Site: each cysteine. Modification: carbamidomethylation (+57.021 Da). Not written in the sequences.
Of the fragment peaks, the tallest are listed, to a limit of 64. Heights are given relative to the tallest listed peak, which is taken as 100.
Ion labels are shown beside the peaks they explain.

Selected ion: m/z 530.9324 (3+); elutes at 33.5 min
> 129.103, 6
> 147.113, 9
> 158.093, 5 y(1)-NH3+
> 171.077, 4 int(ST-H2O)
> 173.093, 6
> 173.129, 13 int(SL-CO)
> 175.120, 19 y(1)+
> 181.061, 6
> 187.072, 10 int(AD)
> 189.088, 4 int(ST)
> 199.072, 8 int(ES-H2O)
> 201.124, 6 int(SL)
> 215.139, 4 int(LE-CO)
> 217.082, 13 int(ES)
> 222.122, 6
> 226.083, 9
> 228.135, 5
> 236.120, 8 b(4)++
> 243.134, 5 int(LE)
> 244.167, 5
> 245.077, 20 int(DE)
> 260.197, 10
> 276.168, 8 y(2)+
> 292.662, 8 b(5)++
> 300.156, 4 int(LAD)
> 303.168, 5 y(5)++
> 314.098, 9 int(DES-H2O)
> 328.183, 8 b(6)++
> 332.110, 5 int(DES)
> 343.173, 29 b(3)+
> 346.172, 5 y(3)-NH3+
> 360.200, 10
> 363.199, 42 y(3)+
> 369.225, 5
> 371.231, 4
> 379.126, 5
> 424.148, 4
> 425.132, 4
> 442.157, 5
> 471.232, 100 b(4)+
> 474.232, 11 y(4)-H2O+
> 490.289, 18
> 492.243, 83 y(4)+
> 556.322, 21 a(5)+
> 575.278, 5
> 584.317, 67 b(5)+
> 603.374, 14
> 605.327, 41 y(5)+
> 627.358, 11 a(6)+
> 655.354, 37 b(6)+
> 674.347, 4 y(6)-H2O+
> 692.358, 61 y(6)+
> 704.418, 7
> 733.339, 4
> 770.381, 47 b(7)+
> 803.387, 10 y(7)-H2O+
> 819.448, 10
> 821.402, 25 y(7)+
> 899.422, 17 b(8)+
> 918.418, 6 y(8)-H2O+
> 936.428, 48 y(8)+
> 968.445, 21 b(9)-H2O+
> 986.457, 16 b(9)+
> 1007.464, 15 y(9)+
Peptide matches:
* RADQLADESLESTR - 99%
Formula: C63H107N21O27
Calculated mass: 1589.7645 Da
Precursor mass error: +6.8 ppm
Intensity explained: 85%
Precursor neutral mass: 1589.775 Da
Residues the ladder does not order: R1-D3

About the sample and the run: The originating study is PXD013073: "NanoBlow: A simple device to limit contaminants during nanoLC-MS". The sample was obtained from Mus musculus. Experimental condition: material: brain tryptic digest; dose: 100 ng peptide injected. Enzyme: trypsin. The spectra come from Q Exactive, and fragmentation was by HCD.